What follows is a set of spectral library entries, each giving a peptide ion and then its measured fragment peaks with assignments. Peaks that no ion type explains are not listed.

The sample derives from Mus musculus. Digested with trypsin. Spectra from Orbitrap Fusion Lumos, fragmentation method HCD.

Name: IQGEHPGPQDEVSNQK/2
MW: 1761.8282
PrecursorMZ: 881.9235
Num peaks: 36
110.07 8 imm. H
129.10 14 y1-H2O
130.09 5 y1-NH3
147.11 14 y1
242.15 8 b2
257.16 6 y2-H2O
258.14 8 y2-NH3
275.17 6 y2
283.14 5 internal-GPQ
324.13 5 internal-GEH
389.22 9 y3
428.21 6 b4
476.25 15 y4
537.28 26 a5
565.27 49 b5
575.31 6 y5
594.77 5 b11²⁺
599.79 8 y11²⁺
659.31 5 y12-H2O²⁺
668.32 13 y12²⁺
704.36 12 y6
761.35 12 y14²⁺
816.86 10 y15-NH3²⁺
819.38 5 y7
873.41 23 parent-NH3²⁺
1044.50 9 y9
1059.48 13 b10
1101.51 14 y10
1181.55 13 y11-NH3
1188.53 13 b11
1198.57 100 y11
1259.60 5 a12
1287.59 18 b12
1374.63 7 b13
1488.67 10 b14
1521.68 5 y14
Certainty: 99%

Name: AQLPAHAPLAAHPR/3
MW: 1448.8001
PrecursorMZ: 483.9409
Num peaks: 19
110.07 96 imm. H
175.12 15 y1
183.08 31 b2-NH3
200.10 64 b2
272.17 13 y2
306.16 13 internal-PAH
313.19 8 b3
377.19 20 internal-PAHA
379.88 8 y11³⁺
381.22 7 y7²⁺
409.23 7 y3
480.27 10 y4
490.28 14 internal-PLAAH
551.30 13 y5
569.32 40 y11²⁺
625.86 28 y12²⁺
681.38 10 y13-NH3²⁺
761.44 100 y7
832.48 35 y8
Certainty: 99%

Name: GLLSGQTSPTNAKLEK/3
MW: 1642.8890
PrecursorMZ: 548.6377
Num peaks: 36
129.10 40 y1-H2O
130.09 14 y1-NH3
143.12 100 a2
145.06 9 internal-SG
147.11 28 y1
171.11 53 b2
173.13 17 internal-LS-CO
186.09 16 internal-GQ
201.12 30 internal-LS
215.14 22 internal-LE-CO
243.13 26 internal-LE
258.15 11 y2-H2O
273.12 13 internal-SGQ
276.16 13 y2
284.20 16 b3
374.17 9 internal-SGQT
389.24 8 y3
450.76 27 y8²⁺
494.28 13 y9²⁺
517.34 7 y4
544.80 12 y10²⁺
588.37 7 y5
599.83 9 y11-H2O²⁺
600.32 13 y11-NH3²⁺
628.34 26 b13²⁺
628.83 7 y12-NH3²⁺
637.34 20 y12²⁺
671.85 12 y13-H2O²⁺
672.35 14 y13-NH3²⁺
680.86 55 y13²⁺
728.40 6 y14-H2O²⁺
737.40 16 y14²⁺
803.46 8 y7
900.52 98 y8
987.55 48 y9
1088.59 45 y10
Certainty: 99%